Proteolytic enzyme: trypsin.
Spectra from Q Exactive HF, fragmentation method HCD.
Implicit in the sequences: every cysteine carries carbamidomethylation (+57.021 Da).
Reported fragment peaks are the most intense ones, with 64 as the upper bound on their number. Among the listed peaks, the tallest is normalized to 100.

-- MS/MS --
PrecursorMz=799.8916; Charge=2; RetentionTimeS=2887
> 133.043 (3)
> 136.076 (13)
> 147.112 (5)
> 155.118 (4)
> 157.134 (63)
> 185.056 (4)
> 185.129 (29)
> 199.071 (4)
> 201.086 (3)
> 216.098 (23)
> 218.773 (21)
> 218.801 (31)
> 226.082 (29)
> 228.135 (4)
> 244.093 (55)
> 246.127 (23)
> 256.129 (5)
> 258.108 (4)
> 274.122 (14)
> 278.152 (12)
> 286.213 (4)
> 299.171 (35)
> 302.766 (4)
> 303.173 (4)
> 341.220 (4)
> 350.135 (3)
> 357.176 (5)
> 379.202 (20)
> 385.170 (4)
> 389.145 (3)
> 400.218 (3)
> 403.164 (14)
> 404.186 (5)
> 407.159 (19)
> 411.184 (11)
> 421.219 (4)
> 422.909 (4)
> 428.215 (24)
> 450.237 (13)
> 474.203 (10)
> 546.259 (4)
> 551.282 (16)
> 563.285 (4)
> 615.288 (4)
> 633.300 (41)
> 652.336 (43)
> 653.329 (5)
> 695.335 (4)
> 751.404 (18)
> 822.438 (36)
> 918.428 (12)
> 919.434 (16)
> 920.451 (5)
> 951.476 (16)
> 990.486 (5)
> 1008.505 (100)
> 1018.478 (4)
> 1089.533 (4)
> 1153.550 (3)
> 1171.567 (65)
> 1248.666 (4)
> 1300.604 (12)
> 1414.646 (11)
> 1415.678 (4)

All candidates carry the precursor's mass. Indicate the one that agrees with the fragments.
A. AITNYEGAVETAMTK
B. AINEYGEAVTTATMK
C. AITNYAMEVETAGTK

The answer is B, AINEYGEAVTTATMK.

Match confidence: 99%
Interpreted peaks: y1 +K (147.11), y2 +M (278.15), y3 +T (379.20), y4 +A (450.24), y5 +T (551.28), y6 +T (652.34), y7 +V (751.40), y8 +A (822.44), y9 +E (951.48), y10 +G (1008.51), y11 +Y (1171.57), y12 +E (1300.60), y13 +N (1414.65), b2 +AI (185.13), b3 +N (299.17), b4 +E (428.22), y10-H2O (990.49), y11-H2O (1153.55), b4-NH3 (411.18), a2 (157.13), a4 (400.22), EA internal (201.09), NE-CO internal (216.10), NE-H2O internal (226.08), IN internal (228.14), NE internal (244.09), GEA internal (258.11), EYG internal (350.14), INE internal (357.18), NEY-H2O internal (389.15), NEY internal (407.16), Y immonium (136.08)